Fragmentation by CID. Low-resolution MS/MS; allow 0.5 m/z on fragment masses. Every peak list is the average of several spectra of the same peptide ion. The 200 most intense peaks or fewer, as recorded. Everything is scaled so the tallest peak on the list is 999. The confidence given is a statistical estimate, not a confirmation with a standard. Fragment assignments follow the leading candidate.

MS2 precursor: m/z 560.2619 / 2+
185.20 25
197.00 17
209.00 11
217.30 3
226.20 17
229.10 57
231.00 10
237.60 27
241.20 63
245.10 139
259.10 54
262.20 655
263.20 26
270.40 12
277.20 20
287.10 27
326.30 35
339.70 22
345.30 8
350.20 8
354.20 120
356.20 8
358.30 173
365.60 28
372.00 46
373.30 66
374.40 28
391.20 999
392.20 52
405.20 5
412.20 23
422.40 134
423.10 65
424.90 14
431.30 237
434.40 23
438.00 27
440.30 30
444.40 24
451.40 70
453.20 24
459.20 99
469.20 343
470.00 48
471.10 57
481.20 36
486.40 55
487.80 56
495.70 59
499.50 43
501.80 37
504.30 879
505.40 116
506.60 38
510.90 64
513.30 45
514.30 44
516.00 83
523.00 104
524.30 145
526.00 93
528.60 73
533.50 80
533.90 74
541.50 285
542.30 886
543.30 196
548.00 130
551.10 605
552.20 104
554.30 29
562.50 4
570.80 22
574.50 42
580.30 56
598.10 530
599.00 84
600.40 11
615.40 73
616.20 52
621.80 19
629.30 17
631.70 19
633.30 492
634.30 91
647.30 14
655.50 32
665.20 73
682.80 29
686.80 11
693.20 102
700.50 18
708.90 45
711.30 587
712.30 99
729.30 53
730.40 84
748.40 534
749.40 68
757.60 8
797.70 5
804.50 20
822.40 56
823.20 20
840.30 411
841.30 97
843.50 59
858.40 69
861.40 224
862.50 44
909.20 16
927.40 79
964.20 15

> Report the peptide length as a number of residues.
Number of residues: 9.

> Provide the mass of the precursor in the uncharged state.
1118.509 Da, from (m/z − 1.00728) × 2.

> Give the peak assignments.
262.20 y2 +SR | 391.20 y3 +E | 504.30 y4 +L | 633.30 y5 +E | 748.40 y6 +D | 861.40 y7 +L | 431.30 y7++ | 259.10 b2 +EE | 729.30 b6 | 858.40 b7 +E | 245.10 y2-NH3 | 615.40 y5-H2O | 730.40 y6-H2O | 843.50 y7-H2O | 422.40 y7-H2O++ | 354.20 b3-H2O | 469.20 b4-H2O | 711.30 b6-H2O | 840.30 b7-H2O | 927.40 b8-H2O | 459.20 a4 | 551.10 precursor-H2O++ | 392.20 y3 iso1 | 505.40 y4 iso1 | 634.30 y5 iso1 | 712.30 b6-H2O iso1 | 749.40 y6 iso1 | 841.30 b7-H2O iso1 | 862.50 y7 iso1

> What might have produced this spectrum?
EELDELESR
Assignment confidence: 0.99